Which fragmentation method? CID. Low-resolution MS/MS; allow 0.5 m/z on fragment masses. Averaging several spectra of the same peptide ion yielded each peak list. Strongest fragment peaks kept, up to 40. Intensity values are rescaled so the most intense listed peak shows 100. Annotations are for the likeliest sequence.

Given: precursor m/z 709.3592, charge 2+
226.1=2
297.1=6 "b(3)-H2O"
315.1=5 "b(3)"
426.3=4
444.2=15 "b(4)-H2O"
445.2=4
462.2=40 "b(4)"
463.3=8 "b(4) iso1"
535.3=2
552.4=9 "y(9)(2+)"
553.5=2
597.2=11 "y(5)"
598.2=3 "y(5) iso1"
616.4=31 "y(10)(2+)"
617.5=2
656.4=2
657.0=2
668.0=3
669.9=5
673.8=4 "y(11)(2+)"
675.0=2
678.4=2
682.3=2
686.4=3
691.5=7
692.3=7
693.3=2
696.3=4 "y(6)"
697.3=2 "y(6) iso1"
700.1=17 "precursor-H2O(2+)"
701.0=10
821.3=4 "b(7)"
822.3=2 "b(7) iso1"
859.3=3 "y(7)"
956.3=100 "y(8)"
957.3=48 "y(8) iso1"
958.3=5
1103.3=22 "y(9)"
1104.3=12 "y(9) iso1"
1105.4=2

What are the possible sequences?
ADKFPYVGTTYR - very high